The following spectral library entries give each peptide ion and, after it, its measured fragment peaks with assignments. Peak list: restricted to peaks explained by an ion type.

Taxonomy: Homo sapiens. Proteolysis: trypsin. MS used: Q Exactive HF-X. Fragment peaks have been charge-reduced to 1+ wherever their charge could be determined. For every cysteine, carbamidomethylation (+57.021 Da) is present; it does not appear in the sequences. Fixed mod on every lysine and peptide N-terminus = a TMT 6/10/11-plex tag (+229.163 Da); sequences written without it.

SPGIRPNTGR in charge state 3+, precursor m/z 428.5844
112.087	146	R-NH3 immonium
158.092	146	y1-NH3+
175.119	309	y1+
230.170	424	intact tag
317.202	138	b1+
447.231	50	y4+
471.277	275	b3+
544.284	283	y5+
556.366	48	a4+
584.361	54	b4+
683.359	42	y6-NH3+
740.463	80	b5+
853.463	60	y8-NH3+
950.516	186	y9-NH3+
967.543	147	y9+
1283.739	999	parent+
Posterior probability: 99%

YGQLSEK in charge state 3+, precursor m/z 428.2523
101.071	35	Q immonium
102.055	39	E immonium
230.170	999	intact tag
244.157	32	y2-H2O++
365.238	39	a1+
376.275	459	y1+
393.233	104	b1+
450.255	294	b2+
487.308	91	y2-H2O+
505.318	273	y2+
550.319	255	a3+
578.313	588	b3+
592.350	315	y3+
663.402	25	a4+
673.391	45	b4-H2O+
691.397	51	b4+
Posterior probability: 99%